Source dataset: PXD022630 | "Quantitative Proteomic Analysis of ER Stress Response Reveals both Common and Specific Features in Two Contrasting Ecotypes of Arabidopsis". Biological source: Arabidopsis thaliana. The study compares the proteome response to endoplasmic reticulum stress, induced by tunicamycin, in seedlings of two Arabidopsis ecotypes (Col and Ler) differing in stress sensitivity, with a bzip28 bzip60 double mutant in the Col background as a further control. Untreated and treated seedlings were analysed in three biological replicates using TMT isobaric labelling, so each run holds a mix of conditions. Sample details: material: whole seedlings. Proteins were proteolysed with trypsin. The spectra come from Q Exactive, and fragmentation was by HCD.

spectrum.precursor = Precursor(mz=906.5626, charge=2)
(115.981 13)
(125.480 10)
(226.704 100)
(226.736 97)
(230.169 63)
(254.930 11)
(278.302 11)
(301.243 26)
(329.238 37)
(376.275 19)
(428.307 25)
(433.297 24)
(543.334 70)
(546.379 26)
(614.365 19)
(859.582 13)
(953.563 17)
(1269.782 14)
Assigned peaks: 230.169 (whole tag); 301.243 (a1); 329.238 (b1); 376.275 (y1); 428.307 (b2); 433.297 (y2); 543.334 (b3); 546.379 (y3); 614.365 (b4); 859.582 (y6); 953.563 (b7); 1269.782 (y10)
Peptide: [TMT6plex]-VVDAPEILTVLGK[TMT6plex]
Estimated probability: 99%
PTMs: a TMT 6/10/11-plex tag on the N-terminus and a TMT 6/10/11-plex tag on K13
Formula: C78[13C]8H148N16[15N]2O23
Theoretical neutral mass: 1811.1174 Da
Intensity explained: 59%
Cleavages seen: 8 of 12
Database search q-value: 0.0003
Source protein: 26S proteasome non-ATPase regulatory subunit 6 homolog (RPN7, Q93Y35)
Species: Arabidopsis thaliana
Precursor neutral mass: 1811.111 Da